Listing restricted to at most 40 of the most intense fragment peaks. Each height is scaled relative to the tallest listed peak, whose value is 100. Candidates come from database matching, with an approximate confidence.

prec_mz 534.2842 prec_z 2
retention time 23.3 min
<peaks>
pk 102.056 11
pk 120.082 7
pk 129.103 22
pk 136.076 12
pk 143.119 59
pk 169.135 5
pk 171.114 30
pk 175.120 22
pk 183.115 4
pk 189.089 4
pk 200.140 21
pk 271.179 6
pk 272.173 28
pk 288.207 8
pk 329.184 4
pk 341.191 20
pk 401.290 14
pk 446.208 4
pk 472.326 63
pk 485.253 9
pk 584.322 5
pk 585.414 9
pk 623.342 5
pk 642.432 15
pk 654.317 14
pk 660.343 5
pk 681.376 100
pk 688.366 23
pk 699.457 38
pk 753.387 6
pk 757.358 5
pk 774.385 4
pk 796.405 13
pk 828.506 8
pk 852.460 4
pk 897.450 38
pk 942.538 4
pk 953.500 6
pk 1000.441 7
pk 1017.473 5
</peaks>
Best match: AVTDPVFYR (confident, 99%)
PTMs: none
Precursor error: +8.5 ppm
Matched intensity: 47%
Bond coverage: 6 of 8
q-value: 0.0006
Source protein: YggT family protein (C3Y92_10450, A0A4P6HK83)
Protein positions: 49-57
Stretches of unproven order: A1-V2, F7-Y8
Fragment annotation:
681.38 y5
143.12 a2
897.45 y7
171.11 b2
175.12 y1
341.19 y5^2
796.41 y6
136.08 Imm-Y
485.25 y3
120.08 Imm-F
584.32 y4
Another precursor seems to contribute: AKEPYANEGGIAILR (3+, m/z 534.63): b2 200.14, y2 288.21, b3 329.18, y3 401.29, y4 472.33, y5 585.41, y6 642.43, b6 660.34, y7 699.46, b7 774.39, y9 942.54, b10 1017.47

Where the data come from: Conditions of this sample: material: cells; genotype: wild type; treatment: electron donor: ethanol; dose: 20 mM; medium: sulfate basal medium with cobalt and vitamin B12; time: mid-exponential phase. The proteins had been digested by trypsin. Data were collected with HCD fragmentation on Orbitrap Exploris 480.